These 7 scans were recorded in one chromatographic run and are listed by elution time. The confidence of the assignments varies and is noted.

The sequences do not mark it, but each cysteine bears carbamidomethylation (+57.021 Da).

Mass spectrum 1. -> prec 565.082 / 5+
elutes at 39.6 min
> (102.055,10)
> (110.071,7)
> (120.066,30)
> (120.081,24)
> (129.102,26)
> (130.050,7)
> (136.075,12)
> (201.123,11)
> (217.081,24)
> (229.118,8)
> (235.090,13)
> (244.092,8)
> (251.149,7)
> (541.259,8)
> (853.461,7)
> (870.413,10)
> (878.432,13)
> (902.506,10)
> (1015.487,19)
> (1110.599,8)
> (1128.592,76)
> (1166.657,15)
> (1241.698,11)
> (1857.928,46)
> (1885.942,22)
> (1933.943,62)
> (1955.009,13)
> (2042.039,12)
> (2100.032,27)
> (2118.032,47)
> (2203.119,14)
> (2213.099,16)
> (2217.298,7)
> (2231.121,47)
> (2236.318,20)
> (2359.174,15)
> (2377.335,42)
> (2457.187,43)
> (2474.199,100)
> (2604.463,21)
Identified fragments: 120.066 is y1 +T | 235.090 is y2 +D | 1933.943 is b16 | 2118.032 is b18 +PS | 2231.121 is b19 +L | 2359.174 is b20 +Q | 2474.199 is b21 +D | 102.055 is y1-18 | 217.081 is y2-18 | 870.413 is y8-18 | 2100.032 is b18-18 | 2213.099 is b19-18 | 2457.187 is b21-17 | 2203.119 is a19 | 201.123 is internal SL | 229.118 is internal DL | 244.092 is internal QD | 541.259 is internal PSLQD | 110.071 is imm H | 120.081 is imm F
Sequences that fit: {"FSKKSCIVHRMNKDAMPSLQDLDT": "90%"}
Species: Mus musculus

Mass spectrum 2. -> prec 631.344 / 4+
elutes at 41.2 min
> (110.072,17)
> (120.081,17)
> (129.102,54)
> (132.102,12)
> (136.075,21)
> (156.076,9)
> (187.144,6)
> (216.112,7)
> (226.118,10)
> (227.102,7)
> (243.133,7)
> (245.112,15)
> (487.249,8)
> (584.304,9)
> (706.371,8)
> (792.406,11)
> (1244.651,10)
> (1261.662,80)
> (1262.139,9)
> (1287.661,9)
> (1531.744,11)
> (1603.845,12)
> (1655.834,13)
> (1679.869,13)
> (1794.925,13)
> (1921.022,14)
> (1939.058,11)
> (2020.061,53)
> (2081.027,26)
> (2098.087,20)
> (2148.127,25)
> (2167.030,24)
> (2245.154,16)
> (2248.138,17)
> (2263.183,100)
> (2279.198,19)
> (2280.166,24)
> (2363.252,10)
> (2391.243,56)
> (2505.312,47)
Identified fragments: 132.102 is y1 +L | 1939.058 is y17 | 2279.198 is y20 +PKD | 584.304 is b5 | 2148.127 is b19 | 2263.183 is b20 +D | 2391.243 is b21 +Q | 243.133 is y2-17 | 1921.022 is y17-18 | 226.118 is b2-18 | 227.102 is b2-17 | 2245.154 is b20-18 | 2363.252 is a21
Sequences that fit: {"KDPKDSRPKLPQTLSRGWGDQL": "60%"}

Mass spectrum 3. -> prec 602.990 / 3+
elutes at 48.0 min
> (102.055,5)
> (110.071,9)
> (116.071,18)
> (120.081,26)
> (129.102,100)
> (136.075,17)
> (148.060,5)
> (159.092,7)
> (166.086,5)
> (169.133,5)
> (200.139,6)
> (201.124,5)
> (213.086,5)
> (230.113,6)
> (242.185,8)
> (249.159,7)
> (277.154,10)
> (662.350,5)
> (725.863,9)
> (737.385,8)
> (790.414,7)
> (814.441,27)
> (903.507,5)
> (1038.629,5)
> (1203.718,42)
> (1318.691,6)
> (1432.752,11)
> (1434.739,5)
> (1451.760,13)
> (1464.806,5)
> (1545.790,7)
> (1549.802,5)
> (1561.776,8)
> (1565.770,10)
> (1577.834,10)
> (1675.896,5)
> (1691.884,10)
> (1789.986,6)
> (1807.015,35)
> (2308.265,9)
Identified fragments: 116.071 is y1 +P | 230.113 is y2 +N | 1565.770 is y13 | 242.185 is b2 +IK | 790.414 is b6 | 903.507 is b7 +I | 1577.834 is b13 | 1691.884 is b14 +N | 213.086 is y2-17 | 120.081 is imm F | 159.092 is imm W
Sequences that fit: {"IKFTNWIKDTMAKNP": "90%"}
Species: Mus musculus

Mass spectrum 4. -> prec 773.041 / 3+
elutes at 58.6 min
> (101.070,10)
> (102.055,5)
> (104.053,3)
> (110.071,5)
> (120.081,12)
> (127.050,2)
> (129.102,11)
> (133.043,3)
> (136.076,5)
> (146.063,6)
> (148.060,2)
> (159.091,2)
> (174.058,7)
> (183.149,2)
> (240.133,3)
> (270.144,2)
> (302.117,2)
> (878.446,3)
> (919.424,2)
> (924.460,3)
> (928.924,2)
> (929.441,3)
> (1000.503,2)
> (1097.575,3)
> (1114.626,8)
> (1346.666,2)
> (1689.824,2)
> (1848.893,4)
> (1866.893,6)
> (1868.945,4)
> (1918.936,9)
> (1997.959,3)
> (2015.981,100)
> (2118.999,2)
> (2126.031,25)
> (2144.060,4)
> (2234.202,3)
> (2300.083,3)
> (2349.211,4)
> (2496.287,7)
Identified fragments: 148.060 is y1 +E | 1097.575 is y8 | 1689.824 is y12 | 924.460 is y14^2 +SA | 1918.936 is y15 +A | 2015.981 is y16 +P | 2144.060 is y17 +Q | 174.058 is b1 +(+42.01)-M | 302.117 is b2 +Q | 1997.959 is y16-18 | 2126.031 is y17-18 | 146.063 is a1 | 101.070 is imm Q | 102.055 is imm E | 104.053 is imm M | 120.081 is imm F | 136.076 is imm Y | 159.091 is imm W
Sequences that fit: {"(+42.01)-MQPASAKWYDRRDYVFIE": "90%"}
Species: Mus musculus

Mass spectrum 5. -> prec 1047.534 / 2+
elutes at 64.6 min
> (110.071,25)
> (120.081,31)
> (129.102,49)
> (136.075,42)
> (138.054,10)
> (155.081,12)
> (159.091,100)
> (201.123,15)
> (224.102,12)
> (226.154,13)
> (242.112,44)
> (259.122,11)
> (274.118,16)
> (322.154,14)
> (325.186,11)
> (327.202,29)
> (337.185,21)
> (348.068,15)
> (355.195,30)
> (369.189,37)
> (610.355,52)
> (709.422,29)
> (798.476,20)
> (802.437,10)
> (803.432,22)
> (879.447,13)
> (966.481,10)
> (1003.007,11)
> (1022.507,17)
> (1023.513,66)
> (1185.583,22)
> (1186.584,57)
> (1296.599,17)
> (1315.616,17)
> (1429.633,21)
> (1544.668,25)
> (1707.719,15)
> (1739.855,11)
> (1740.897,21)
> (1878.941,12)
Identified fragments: 798.476 is y8 | 1739.855 is y16 | 155.081 is b2 +PG | 242.112 is b3 +S | 355.195 is b4 +L | 879.447 is b9 | 1296.599 is b12 +ACW | 1003.007 is b19^2 | 224.102 is b3-18 | 337.185 is b4-18 | 327.202 is a4 | 325.186 is internal PLN | 610.355 is internal PKDVGI | 159.091 is imm W
Sequences that fit: {"PGSLPLNAEACWPKDVGIVA": "90%"}
Species: Mus musculus

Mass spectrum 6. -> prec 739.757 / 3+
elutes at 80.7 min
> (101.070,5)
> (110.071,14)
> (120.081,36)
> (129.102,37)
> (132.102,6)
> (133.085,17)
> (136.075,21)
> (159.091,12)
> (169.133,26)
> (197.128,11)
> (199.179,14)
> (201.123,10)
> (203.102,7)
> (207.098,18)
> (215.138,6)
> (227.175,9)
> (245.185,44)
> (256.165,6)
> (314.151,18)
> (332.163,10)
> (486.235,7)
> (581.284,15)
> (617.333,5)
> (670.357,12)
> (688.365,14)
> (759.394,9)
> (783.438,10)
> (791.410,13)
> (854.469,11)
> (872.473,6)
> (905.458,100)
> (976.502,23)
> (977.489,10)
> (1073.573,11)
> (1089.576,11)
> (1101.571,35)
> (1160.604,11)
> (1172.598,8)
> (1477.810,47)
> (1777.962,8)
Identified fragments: 132.102 is y1 +L | 245.185 is y2 +I | 201.123 is b2 +LS | 332.163 is b3 +M | 617.333 is b6 +LTA | 688.365 is b7 +A | 227.175 is y2-18 | 314.151 is b3-18 | 670.357 is b7-18 | 783.438 is b8-18 | 256.165 is internal AAL | 581.284 is internal PGAAHF | 110.071 is imm H | 120.081 is imm F
Sequences that fit: {"LSMLTAALAPGAAHFPINPVIL": "90%"}
Species: Mus musculus

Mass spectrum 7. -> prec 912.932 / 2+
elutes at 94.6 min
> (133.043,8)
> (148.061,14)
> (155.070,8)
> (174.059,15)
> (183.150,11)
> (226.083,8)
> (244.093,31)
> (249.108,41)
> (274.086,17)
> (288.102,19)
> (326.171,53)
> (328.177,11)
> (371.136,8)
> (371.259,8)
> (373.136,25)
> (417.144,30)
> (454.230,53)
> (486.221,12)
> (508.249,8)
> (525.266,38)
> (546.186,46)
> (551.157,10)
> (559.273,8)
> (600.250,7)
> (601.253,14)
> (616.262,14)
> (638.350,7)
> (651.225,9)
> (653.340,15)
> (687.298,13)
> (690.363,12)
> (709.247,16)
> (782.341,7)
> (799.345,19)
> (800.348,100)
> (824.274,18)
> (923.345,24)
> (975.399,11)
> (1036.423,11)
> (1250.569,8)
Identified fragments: 148.061 is y1 +E | 249.108 is y2 +T | 690.363 is y7 | 174.059 is b1 +(+42.01)-M | 288.102 is b2 +N | 417.144 is b3 +E | 546.186 is b4 +E | 709.247 is b5 +Y | 824.274 is b6 +D | 923.345 is b7 +V | 1036.423 is b8 +I | 559.273 is y6-18 | 373.136 is internal NEE
Sequences that fit: {"(+42.01)-MNEEYDVIVLGTGLTE": "99%"}
Species: Mus musculus

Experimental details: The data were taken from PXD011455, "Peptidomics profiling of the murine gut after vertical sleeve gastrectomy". Taxon: Mus musculus. The sample: extract: 80% acetonitrile supernatant, HLB solid phase extraction, reduced and alkylated peptides. Keep in mind that nobody digested this sample with a protease before measuring it. Data acquired on Q Exactive.